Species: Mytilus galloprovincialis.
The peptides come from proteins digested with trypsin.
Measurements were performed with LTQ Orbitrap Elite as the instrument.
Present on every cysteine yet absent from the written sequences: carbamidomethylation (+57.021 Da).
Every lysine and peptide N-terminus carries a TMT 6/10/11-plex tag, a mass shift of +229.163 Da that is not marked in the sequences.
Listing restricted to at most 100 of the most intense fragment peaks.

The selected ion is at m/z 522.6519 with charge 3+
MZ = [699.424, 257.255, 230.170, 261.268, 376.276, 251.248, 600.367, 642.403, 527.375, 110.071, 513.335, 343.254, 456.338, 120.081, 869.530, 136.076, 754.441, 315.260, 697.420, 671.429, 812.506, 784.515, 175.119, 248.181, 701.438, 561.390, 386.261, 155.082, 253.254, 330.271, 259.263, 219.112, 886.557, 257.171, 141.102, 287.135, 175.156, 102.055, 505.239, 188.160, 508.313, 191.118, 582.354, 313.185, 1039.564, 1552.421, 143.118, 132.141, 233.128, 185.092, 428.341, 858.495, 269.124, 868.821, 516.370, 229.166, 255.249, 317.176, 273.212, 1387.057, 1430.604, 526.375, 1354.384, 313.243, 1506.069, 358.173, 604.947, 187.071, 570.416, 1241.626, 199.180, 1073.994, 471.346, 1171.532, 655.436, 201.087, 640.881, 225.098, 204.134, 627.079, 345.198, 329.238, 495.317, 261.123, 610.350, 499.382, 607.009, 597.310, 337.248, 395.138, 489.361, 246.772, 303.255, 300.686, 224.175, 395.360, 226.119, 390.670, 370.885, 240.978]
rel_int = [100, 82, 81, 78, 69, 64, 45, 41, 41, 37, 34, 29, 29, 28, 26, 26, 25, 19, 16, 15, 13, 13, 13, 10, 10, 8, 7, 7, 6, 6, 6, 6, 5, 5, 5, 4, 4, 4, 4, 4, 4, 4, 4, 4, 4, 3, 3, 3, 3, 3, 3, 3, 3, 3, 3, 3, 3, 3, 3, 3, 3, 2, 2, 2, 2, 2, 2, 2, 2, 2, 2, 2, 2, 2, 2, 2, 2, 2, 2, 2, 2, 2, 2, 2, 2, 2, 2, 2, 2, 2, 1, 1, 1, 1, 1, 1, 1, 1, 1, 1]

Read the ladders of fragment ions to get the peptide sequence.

The neutral mass calculated from the precursor m/z 522.6519 and charge 3+ is 1564.934 Da.

y series, C-terminal residue first, counted from water plus a proton (19.018):
y1 376.276: +357.258 = K(+229.16)
y2 513.335: +137.059 = H
y3 600.367: +87.032 = S
y4 697.420: +97.053 = P
y5 754.441: +57.021 = G
y? 1039.564: +285.123 = residues not identified by this step
The whole peptide (MH+) lies 526.38 above the last y ion, matching residues not identified by this step

b-ion ladder, read starting at the N-terminus, from a single proton (1.007):
b1 343.254: +342.247 = L/I with the terminal +229.16
b2 456.338: +113.084 = L/I
b3 527.375: +71.037 = A
b4 642.403: +115.028 = perhaps D
b5 699.424: +57.021 = G
b6 812.506: +113.082 = L/I
b7 869.530: +57.024 = G

That gives LLA[115.028]GLGPSHK; these steps do not settle the rest. L is written for L/I.

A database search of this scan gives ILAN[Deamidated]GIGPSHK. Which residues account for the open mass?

115.028 Da is N[Deamidated], whose residues add up to 115.027.
Whole peptide: calculated 1564.934 Da, measured 1564.934.

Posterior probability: 0.99
Identified fragments: 699.424 [b(5)] | 230.170 [cleaved tag] | 376.276 [y(1)] | 600.367 [y(3)] | 642.403 [b(4)] | 527.375 [b(3)] | 110.071 [Imm-H] | 513.335 [y(2)] | 343.254 [b(1)] | 456.338 [b(2)] | 869.530 [b(7)] | 754.441 [y(5)] | 315.260 [a(1)] | 697.420 [y(4)] | 671.429 [a(5)] | 812.506 [b(6)] | 784.515 [a(6)] | 155.082 [internal GP] | 257.171 [y(2)++] | 582.354 [y(3)-H2O] | 1039.564 [y(8)] | 185.092 [internal PS] | 428.341 [a(2)] | 187.071 [internal AN[Deamidated]] | 225.098 [internal SH] | 499.382 [a(3)] | 300.686 [y(3)++]